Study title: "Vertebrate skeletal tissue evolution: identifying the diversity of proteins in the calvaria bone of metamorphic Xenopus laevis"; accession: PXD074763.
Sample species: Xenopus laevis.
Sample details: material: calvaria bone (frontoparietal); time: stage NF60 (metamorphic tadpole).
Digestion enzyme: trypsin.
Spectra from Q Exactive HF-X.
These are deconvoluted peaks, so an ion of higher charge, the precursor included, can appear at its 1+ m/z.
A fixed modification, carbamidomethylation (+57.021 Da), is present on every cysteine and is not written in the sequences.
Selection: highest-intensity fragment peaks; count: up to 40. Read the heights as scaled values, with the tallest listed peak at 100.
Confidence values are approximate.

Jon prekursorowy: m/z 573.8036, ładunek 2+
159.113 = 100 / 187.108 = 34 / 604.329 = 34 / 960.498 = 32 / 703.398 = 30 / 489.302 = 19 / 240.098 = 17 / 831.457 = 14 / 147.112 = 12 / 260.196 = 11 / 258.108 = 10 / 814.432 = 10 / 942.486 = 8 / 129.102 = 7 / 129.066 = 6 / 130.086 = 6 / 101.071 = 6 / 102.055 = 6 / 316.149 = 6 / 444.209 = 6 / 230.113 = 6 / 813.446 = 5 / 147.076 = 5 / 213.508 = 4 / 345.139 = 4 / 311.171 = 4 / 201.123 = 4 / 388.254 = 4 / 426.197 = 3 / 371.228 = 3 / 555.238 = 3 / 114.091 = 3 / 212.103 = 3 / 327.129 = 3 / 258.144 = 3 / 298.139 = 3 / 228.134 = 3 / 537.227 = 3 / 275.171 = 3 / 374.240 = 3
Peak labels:
147.112: y1 +K
260.196: y2 +I
388.254: y3 +Q
489.302: y4 +T
604.329: y5 +D
703.398: y6 +V
831.457: y7 +Q
960.498: y8 +E
187.108: b2 +SV
316.149: b3 +E
444.209: b4 +Q
129.102: y1-H2O
130.086: y1-NH3
371.228: y3-NH3
813.446: y7-H2O
814.432: y7-NH3
942.486: y8-H2O
298.139: b3-H2O
426.197: b4-H2O
159.113: a2
212.103: int TQ-H2O
228.134: int QV
230.113: int TQ
240.098: int EQ-H2O
258.108: int EQ
327.129: int DTQ-H2O
345.139: int DTQ
101.071: imm Q
102.055: imm E
Likeliest peptide: SVEQVDTQIK - very strong, 99%
Modifications: none
Elemental formula: C48H83N13O19
Precursor mass error: -0.1 ppm
Bond coverage: 8 of 9
Order taken from the database: S1-V2